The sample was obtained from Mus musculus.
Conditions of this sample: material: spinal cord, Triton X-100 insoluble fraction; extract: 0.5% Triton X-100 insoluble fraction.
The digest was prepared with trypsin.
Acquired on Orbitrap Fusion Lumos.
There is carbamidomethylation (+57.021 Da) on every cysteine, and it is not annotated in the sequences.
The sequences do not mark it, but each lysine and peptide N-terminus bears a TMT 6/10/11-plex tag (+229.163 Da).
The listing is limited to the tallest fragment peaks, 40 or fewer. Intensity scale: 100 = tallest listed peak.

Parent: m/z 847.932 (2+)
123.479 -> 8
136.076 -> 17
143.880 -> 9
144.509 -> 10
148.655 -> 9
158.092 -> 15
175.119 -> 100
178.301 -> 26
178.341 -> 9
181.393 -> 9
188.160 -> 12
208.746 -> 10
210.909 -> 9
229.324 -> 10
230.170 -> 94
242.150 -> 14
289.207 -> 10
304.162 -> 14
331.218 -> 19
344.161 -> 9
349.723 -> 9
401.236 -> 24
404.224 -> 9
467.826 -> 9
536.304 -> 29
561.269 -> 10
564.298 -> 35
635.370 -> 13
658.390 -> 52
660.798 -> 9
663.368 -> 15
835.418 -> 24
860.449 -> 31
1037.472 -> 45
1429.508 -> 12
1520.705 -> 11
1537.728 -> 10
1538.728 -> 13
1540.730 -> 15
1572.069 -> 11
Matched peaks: 175.12 is y1, 230.17 is whole tag, 658.39 is y5, 1037.47 is b8, 564.30 is b3, 860.45 is y7, 536.30 is a3, 835.42 is b6, 401.24 is b2, 136.08 is Y immonium, 663.37 is b4, 158.09 is y1-NH3, 304.16 is y2, 242.15 is int LQ, 635.37 is a4
Best hit: GNYVGDSDLQLER - almost certain
Intensity explained: 65% | Backbone bonds with an ion: 7 of 12 | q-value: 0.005 | Neutral mass: 1693.849 Da | Specificity: one end was not made by the enzyme | Residues the ladder does not order: G1-N2, G5-D6, S7-D8, L9-L11